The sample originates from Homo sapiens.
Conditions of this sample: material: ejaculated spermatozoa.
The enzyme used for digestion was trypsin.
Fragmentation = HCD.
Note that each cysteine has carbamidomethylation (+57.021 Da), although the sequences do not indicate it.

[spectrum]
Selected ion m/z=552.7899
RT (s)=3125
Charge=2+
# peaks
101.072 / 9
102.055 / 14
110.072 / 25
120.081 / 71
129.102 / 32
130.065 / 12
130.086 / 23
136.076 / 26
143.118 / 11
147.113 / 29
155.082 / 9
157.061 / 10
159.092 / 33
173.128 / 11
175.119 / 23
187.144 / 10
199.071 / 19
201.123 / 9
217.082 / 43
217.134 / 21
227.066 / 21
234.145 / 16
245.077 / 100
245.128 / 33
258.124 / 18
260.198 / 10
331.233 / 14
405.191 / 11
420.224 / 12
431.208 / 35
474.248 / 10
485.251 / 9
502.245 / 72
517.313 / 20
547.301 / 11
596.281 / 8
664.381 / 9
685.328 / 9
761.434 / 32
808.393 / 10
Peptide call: (+42.01)-SDVPFWAIK 99%
Mods: acetylation on the N-terminus | Molecular formula: C54H77N11O14 | Protein match: Cathepsin F (CTSF, Q9UBX1) | Location: 442-450 | Organism: Homo sapiens | Precursor neutral mass: 1103.565 Da | Order taken from the database: S1-D2
Peak assignments: a1 102.055, Imm-F 120.081, y1-H2O 129.102, y1-NH3 130.086, y1 147.113, Imm-W 159.092, a2 217.082, int(PF-CO) 217.134, b2-H2O 227.066, b2 245.077, int(PF) 245.128, int(WA) 258.124, y2 260.198, y3 331.233, int(FWA) 405.191, int(PFW) 431.208, int(PFWA) 502.245, y4 517.313, y5 664.381, y6 761.434